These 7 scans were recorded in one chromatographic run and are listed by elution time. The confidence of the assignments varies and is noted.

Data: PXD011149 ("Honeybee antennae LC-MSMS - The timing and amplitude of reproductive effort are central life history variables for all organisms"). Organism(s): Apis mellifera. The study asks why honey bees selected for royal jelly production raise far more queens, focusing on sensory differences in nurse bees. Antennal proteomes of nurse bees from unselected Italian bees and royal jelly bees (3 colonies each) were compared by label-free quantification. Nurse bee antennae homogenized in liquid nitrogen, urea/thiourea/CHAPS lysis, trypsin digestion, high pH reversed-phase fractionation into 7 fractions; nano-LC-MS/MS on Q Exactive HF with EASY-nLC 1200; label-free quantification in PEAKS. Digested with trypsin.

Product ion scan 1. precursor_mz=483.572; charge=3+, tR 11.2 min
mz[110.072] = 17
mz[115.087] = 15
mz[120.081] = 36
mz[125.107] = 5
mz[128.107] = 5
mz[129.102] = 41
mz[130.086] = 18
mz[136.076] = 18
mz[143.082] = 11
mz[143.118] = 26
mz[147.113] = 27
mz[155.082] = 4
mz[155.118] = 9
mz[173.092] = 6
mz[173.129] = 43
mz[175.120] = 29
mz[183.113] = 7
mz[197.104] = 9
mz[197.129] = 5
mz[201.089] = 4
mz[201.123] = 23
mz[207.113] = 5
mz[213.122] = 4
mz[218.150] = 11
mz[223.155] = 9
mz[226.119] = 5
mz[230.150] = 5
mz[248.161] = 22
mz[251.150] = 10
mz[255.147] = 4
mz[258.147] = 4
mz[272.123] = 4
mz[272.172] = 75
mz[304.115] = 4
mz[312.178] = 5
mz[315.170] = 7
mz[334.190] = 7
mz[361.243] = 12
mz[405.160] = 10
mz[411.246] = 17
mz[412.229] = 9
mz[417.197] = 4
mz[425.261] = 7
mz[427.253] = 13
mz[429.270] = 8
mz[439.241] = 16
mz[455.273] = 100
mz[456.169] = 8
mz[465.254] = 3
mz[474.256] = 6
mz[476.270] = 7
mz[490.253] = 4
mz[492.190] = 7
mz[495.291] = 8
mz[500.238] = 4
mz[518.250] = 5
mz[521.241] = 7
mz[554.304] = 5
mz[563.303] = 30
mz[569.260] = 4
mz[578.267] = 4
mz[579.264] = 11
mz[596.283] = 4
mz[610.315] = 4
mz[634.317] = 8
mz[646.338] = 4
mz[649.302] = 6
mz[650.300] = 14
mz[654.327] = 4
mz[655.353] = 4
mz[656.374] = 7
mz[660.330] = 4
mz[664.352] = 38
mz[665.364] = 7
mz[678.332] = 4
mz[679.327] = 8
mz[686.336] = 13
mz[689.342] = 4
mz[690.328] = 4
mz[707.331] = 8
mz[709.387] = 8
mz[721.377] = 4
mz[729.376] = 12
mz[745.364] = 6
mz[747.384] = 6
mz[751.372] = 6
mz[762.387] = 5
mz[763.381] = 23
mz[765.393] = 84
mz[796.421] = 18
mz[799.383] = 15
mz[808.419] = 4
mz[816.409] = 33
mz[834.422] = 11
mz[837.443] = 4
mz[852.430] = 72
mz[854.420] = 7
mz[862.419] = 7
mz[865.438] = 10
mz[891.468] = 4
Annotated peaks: 147.113 [y1]; 218.150 [y2]; 521.241 [y5]; 634.317 [y6]; 891.468 [y8]; 689.342 [y13++]; 143.082 [b2]; 686.336 [b7]; 129.102 [y1-H2O]; 130.086 [y1-NH3]; 201.123 [y2-NH3]; 315.170 [y3-H2O]; 745.364 [y7-H2O]; 115.087 [a2]
Sequences that fit: {"AAAETNKELGMDAK": "90%"}
Share of listed intensity explained: 15%; Cleavages seen: 8 of 13; Protein match: fumarate hydratase (LOC724321, A0A7M7MPS0); Position in protein: 101-114; Species: Apis mellifera; Order not shown by the fragments: A3-N6, G10-D12
Likely co-fragmented peptide: LSTTSDITK/2 at m/z 483.26, with 248.161 [y2]; 361.243 [y3]; 476.270 [y4]; 490.253 [b5]; 563.303 [y5]; 664.352 [y6]; 852.430 [y8]

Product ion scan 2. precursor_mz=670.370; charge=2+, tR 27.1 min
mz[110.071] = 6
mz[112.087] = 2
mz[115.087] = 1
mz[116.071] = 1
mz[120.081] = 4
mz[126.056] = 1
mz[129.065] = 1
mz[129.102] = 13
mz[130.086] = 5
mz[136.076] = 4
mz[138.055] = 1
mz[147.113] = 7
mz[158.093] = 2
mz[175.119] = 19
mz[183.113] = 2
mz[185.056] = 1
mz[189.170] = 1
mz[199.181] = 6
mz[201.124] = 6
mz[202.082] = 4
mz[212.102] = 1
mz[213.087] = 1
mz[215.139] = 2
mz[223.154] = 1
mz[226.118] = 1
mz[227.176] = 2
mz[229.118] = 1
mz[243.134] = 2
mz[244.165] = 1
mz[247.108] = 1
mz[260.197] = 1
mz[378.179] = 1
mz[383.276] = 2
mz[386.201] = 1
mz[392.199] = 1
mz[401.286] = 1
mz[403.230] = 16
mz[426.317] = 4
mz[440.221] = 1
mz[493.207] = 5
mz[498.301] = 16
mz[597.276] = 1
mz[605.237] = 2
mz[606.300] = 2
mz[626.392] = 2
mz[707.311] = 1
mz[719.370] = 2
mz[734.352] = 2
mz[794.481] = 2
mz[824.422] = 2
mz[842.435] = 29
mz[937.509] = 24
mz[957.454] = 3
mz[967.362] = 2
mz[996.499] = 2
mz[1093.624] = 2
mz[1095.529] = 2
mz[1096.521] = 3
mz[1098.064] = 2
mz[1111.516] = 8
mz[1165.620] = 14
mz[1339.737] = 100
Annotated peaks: 175.119 [y1]; 403.230 [y3]; 842.435 [y7]; 957.454 [y8]; 227.176 [b2]; 383.276 [b3]; 498.301 [b4]; 937.509 [b8]; 1165.620 [b10]; 158.093 [y1-NH3]; 386.201 [y3-NH3]; 824.422 [y7-H2O]; 199.181 [a2]; 1339.737 [precursor]; 112.087 [R-NH3 immonium]
Sequences that fit: {"ILRDPQVDLDR": "99%"}
Share of listed intensity explained: 66%; Cleavages seen: 5 of 10; Protein match: Cytochrome b-c1 complex subunit Rieske, mitochondrial (LOC411183, A0A7M7GK78); Position in protein: 194-204; Species: Apis mellifera; Order not shown by the fragments: P5-D8, L9-D10

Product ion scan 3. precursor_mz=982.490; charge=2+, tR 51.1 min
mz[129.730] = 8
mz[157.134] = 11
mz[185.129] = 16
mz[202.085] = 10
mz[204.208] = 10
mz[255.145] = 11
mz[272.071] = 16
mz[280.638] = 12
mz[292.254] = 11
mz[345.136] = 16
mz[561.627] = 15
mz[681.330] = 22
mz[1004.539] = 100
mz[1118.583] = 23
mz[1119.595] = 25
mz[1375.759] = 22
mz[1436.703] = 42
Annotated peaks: 681.330 [y5]; 1004.539 [y8]; 1118.583 [y9]; 185.129 [b2]; 157.134 [a2]; 1119.595 [y9 13C]
Sequences that fit: {"ALADSATSENPLLNQYTR": "60%"}

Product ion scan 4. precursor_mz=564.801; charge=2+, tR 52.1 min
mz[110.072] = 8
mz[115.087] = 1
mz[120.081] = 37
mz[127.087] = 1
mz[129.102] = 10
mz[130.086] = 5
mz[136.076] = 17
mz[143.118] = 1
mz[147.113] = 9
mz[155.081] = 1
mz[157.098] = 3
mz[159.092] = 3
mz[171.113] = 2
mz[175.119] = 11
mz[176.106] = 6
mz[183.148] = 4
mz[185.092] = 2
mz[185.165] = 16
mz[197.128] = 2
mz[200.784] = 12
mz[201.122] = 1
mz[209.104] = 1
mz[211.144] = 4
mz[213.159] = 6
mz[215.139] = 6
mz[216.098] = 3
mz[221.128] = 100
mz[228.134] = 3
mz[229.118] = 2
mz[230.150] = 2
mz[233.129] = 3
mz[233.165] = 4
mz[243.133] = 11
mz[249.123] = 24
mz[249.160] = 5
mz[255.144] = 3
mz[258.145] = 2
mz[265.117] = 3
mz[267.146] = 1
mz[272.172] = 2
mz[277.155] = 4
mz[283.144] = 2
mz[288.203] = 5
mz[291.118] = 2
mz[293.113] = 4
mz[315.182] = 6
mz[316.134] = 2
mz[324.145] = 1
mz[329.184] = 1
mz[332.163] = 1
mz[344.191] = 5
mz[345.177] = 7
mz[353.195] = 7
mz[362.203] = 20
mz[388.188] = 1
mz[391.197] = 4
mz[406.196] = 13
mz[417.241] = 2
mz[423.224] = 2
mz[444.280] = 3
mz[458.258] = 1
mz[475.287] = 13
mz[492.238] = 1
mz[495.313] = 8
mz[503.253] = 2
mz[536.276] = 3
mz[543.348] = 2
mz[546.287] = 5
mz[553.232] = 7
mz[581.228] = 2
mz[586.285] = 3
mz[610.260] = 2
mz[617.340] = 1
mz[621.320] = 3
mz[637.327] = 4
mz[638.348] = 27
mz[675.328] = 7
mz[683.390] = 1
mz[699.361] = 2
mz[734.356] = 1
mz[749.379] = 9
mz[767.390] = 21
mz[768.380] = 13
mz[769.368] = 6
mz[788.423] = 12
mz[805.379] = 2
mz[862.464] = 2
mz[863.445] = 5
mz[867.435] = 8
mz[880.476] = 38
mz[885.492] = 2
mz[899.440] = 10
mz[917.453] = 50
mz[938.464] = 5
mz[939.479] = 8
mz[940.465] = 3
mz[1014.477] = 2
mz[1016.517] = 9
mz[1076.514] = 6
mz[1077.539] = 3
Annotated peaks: 147.113 [y1]; 475.287 [y4]; 638.348 [y5]; 880.476 [y7]; 249.123 [b2]; 362.203 [b3]; 767.390 [b6]; 129.102 [y1-H2O]; 130.086 [y1-NH3]; 230.150 [y2-H2O]; 344.191 [y3-H2O]; 345.177 [y3-NH3]; 458.258 [y4-NH3]; 621.320 [y5-NH3]; 862.464 [y7-H2O]; 749.379 [b6-H2O]; 221.128 [a2]; 215.139 [int(LE-CO)]; 216.098 [int(NT)]; 228.134 [int(LN)]; 243.133 [int(LE)]; 249.160 [int(YL-CO)]; 265.117 [int(EY-CO)]; 277.155 [int(YL)]; 293.113 [int(EY)]; 329.184 [int(LNT)]; 388.188 [int(LEY-H2O)]; 391.197 [int(YLN)]; 406.196 [int(LEY)]; 120.081 [F immonium]; 136.076 [Y immonium]
Sequences that fit: {"TFLEYLNTK": "99%"}
Share of listed intensity explained: 55%; Cleavages seen: 6 of 8; Protein match: Rab proteins geranylgeranyltransferase component A (Rep, A0A7M6UEI9); Position in protein: 250-258; Species: Apis mellifera; Order not shown by the fragments: T1-F2, N7-T8

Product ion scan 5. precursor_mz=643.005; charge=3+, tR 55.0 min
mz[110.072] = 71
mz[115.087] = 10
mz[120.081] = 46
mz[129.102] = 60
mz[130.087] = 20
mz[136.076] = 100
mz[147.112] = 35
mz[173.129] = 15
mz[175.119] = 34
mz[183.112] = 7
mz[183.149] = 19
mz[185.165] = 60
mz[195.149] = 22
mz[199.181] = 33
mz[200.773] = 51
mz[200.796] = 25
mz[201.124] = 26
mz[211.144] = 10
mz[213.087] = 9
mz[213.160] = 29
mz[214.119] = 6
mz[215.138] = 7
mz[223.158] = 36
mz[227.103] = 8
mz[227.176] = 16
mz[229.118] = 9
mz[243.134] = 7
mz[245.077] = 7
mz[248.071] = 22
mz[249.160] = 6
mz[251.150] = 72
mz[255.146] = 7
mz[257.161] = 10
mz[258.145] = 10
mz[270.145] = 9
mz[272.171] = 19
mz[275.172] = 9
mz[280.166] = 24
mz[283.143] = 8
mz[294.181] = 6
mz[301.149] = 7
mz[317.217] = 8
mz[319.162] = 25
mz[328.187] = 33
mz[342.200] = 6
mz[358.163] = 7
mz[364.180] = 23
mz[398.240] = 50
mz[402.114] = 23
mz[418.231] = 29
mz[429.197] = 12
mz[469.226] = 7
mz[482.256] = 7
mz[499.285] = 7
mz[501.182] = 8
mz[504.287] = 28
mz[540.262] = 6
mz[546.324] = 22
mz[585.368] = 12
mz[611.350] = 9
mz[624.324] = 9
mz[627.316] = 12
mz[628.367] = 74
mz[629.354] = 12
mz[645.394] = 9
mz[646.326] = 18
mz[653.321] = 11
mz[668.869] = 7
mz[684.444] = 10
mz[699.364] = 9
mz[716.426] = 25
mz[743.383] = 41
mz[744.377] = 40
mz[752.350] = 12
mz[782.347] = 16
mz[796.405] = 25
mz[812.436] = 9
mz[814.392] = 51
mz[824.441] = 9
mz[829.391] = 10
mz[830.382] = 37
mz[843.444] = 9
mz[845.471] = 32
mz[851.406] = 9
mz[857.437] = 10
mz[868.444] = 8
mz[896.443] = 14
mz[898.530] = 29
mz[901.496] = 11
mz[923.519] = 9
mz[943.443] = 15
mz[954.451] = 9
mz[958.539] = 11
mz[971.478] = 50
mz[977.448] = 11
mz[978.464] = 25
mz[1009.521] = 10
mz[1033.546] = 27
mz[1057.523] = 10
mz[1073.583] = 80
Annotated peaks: 147.112 [y1]; 319.162 [y3]; 418.231 [y4]; 628.367 [y6]; 857.437 [y8]; 971.478 [y9]; 227.176 [b2]; 744.377 [b7]; 843.444 [b8]; 129.102 [y1-H2O]; 130.087 [y1-NH3]; 301.149 [y3-H2O]; 954.451 [y9-NH3]; 199.181 [a2]
Sequences that fit: {"LIC(+57.02)SVGNVINNDPIVGDK": "99%"}
Share of listed intensity explained: 20%; Cleavages seen: 9 of 17; Protein match: Alpha-1,4 glucan phosphorylase (409267, A0A7M7GQ45); Position in protein: 623-640; Species: Apis mellifera; Order not shown by the fragments: C3-N7, N11-D12, P13-I14, G16-D17

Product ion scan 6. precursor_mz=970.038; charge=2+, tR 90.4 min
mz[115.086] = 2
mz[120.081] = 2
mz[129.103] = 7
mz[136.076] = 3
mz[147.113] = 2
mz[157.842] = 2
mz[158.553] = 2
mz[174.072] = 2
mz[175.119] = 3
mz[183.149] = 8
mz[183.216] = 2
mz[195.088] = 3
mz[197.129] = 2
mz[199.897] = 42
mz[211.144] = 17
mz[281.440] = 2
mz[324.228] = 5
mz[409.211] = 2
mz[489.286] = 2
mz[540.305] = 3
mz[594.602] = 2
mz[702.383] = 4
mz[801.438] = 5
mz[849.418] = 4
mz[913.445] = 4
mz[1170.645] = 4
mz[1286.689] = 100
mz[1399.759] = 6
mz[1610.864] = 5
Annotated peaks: 175.119 [y1]; 489.286 [y4]; 849.418 [y7]; 1286.689 [y11]; 1399.759 [y12]; 540.305 [b5]; 409.211 [b4-H2O]; 183.149 [int(PI-CO)]; 211.144 [int(PI)]; 324.228 [int(PII)]
Sequences that fit: {"ISEPIIPLNLSC(+57.02)ISLNR": "90%"}
Share of listed intensity explained: 61%; Cleavages seen: 5 of 16; Protein match: Transmembrane protein 209 (LOC726869, A0A7M7FZA5); Position in protein: 129-145; Species: Apis mellifera; Order not shown by the fragments: I1-I5, P7-L10, S11-I13, S14-N16

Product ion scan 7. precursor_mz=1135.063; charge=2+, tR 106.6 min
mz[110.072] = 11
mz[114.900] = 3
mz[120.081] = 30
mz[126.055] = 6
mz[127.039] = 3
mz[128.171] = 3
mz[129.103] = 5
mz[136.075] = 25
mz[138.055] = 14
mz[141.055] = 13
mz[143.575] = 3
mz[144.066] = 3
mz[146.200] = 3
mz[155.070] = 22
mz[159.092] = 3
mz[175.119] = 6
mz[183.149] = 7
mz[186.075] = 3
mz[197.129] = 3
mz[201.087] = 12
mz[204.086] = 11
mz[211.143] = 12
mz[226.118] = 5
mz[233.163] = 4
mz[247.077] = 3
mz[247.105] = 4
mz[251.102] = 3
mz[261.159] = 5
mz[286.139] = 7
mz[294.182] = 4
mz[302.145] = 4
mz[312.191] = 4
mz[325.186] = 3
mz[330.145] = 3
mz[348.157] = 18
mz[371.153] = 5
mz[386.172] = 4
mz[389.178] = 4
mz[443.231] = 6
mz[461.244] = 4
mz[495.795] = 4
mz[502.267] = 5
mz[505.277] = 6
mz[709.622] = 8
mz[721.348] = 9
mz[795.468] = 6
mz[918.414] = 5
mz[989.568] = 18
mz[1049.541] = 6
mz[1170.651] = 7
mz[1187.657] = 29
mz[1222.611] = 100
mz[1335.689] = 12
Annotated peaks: 505.277 [y4]; 721.348 [y6]; 1222.611 [y10]; 1335.689 [y11]; 201.087 [b2]; 348.157 [b3]; 461.244 [b4]; 129.103 [y1-H2O]; 330.145 [b3-H2O]; 443.231 [b4-H2O]; 183.149 [int(LP-CO)]; 211.143 [int(LP)]; 226.118 [int(PQ)]; 233.163 [int(FI-CO)]; 247.077 [int(MD)]; 261.159 [int(FI)]; 502.267 [int(LPQY)]; 120.081 [F immonium]; 136.075 [Y immonium]; 159.092 [W immonium]
Sequences that fit: {"EAFIMDQVLPQYLSEWATK": "90%"}
Share of listed intensity explained: 54%; Cleavages seen: 7 of 18; Protein match: Apoptosis-inducing factor 1, mitochondrial (LOC412212, A0A7M7GQU6); Position in protein: 378-396; Species: Apis mellifera; Order not shown by the fragments: E1-A2, M5-V8, P10-L13, S14-E15, W16-K19